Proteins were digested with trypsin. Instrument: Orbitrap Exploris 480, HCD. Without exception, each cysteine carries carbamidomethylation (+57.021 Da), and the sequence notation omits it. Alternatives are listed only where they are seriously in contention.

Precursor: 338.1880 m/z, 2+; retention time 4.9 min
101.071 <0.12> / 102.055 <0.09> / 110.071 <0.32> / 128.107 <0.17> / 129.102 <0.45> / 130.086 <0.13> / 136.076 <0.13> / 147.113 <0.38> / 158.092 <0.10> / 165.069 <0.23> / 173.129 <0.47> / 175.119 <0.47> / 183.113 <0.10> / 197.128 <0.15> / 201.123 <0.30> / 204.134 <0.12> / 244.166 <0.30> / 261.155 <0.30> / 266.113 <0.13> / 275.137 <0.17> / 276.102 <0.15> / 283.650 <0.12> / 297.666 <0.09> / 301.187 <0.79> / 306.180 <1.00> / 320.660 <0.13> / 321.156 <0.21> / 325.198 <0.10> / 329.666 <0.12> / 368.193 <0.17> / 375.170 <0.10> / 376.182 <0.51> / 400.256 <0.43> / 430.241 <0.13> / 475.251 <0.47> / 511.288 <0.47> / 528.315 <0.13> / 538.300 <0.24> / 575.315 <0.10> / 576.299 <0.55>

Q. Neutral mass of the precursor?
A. 674.361 Da, obtained as 2 × (m/z − 1.00728).

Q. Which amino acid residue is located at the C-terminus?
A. K, that is, lysine.

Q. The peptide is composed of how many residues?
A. 7 residues.

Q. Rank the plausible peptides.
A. VTVN[Deamidated]GGK
P(correct): 0.99

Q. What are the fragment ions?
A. 576.299 is y6, 376.182 is y4, 173.129 is a2, 475.251 is y5, 129.102 is y1-18, 147.113 is y1, 261.155 is y3, 201.123 is b2, 130.086 is y1-17, 204.134 is y2, 183.113 is b2-18

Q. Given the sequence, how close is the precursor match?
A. m/z (calc) = 338.1872; error = +2.3 ppm.

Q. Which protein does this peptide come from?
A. Calcium-binding protein (FRZ02_15190, A0ABY3GZC1, Streptomyces albidoflavus), residues 66 to 72 (other genes whose proteins hold it: 1).